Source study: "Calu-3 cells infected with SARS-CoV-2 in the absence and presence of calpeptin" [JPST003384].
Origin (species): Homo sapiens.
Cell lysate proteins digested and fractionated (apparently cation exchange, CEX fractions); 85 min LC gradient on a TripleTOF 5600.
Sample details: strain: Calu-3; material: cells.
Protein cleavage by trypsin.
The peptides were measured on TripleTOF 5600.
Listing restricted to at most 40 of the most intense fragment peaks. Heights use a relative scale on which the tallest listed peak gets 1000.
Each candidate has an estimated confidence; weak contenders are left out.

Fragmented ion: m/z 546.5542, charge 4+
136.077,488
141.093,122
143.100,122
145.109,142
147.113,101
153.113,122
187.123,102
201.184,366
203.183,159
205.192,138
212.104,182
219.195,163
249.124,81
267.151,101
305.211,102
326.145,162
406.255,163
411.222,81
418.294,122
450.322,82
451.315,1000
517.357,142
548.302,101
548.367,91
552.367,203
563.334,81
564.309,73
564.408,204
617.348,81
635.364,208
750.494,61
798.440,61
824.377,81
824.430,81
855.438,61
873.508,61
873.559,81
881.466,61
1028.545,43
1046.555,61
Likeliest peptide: [iTRAQ8plex]-TGTAYTFFTPNNIK[iTRAQ8plex]
P(correct): 0.90
Also possible: -
Chemical formula: C87[13C]14H155N23[15N]2O28
Theoretical neutral mass: 2182.1884 Da
Cleavages seen: 6 of 13
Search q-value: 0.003
Taxon: Homo sapiens
Measured neutral mass: 2182.188 Da
Fragment assignments: Y immonium = 136.077; cleaved tag = 305.211; PNN internal = 326.145; b1 = 406.255; y1 = 451.315; y2 = 564.408; b4-H2O = 617.348; b4 = 635.364; b5 = 798.440; b6-H2O = 881.466; b7-H2O = 1028.545; b7 = 1046.555